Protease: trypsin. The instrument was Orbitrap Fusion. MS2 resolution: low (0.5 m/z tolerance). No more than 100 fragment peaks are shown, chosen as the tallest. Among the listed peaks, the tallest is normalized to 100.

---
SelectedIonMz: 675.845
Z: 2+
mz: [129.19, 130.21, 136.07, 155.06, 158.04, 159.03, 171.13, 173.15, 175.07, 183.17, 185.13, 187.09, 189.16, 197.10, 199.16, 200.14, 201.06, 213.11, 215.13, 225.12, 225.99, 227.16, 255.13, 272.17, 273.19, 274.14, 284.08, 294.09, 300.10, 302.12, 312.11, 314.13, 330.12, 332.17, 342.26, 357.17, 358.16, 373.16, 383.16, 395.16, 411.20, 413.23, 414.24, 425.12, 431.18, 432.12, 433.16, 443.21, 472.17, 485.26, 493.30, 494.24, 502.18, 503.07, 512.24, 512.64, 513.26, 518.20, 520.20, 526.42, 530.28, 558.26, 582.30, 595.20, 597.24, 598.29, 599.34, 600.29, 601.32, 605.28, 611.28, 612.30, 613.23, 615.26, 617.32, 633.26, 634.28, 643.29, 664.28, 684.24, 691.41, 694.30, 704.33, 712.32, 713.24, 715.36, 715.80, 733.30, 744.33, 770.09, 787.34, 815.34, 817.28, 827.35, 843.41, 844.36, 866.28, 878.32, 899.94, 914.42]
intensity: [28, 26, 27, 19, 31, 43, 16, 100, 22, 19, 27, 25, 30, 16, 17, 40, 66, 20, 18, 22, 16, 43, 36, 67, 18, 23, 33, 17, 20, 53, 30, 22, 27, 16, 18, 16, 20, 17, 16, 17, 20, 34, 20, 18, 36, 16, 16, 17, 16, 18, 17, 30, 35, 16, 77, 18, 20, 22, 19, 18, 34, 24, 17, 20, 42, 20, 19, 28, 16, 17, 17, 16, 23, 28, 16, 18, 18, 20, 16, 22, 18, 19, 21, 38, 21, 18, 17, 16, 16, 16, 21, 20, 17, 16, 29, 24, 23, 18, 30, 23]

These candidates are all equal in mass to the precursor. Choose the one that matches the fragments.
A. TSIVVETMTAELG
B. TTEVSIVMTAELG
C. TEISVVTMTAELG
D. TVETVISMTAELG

Candidate D. Tally of matched b and y ions: 2 for A, 4 for B, 3 for C and 6 for D.

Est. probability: 99%
Matched peaks:
mz,ion
171.13,y2-H2O
173.15,a2
183.17,b2-H2O
189.16,y2
201.06,b2
302.12,a3
312.11,b3-H2O
330.12,b3
413.23,b4-H2O
431.18,b4
512.24,b5-H2O
530.28,b5
643.29,b6
712.32,b7-H2O
713.24,b7-H2O isotope
843.41,b8-H2O